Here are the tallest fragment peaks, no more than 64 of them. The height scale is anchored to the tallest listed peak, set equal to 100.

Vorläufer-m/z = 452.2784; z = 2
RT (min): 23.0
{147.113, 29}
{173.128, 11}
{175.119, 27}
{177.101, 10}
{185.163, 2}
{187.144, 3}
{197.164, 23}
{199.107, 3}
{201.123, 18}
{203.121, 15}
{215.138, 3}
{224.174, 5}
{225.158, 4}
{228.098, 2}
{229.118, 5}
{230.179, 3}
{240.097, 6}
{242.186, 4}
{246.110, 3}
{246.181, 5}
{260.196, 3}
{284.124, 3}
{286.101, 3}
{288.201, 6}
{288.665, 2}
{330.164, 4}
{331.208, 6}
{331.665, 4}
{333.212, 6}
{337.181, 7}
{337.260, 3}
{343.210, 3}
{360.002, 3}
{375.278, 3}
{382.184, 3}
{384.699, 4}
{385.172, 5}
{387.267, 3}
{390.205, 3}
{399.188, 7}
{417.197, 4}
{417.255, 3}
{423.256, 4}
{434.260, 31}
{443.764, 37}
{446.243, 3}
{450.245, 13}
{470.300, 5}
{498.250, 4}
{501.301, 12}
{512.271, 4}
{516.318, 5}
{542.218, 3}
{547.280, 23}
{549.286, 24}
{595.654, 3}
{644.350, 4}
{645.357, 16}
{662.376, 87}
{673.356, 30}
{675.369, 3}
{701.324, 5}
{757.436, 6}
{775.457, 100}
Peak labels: 147.113 = y1 +K; 246.181 = y2 +V; 333.212 = y3 +S; 434.260 = y4 +T; 549.286 = y5 +D; 662.376 = y6 +I; 775.457 = y7 +L; 242.186 = b2 +KL; 470.300 = b4 +ID; 757.436 = b7 +TSV; 224.174 = b2-H2O; 225.158 = b2-NH3; 337.260 = b3-H2O; 443.764 = prec-NH3++; 201.123 = internal ID-CO; 229.118 = internal ID; 330.164 = internal IDT; 417.197 = internal IDTS
Rank 1: KLIDTSVK
Reliability: confident
Modified residues: none
Elemental formula: C40H74N10O13
Calculated monoisotopic mass: 902.5437 Da
Precursor mass error: -1.6 ppm
Bonds covered: 7 of 7
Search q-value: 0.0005
Residues the ladder does not order: none

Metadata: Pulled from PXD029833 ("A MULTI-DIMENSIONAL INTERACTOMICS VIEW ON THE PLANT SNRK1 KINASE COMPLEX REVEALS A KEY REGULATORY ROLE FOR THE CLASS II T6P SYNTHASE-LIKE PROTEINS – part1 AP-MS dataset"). Sample species: Arabidopsis thaliana. Protease used: trypsin.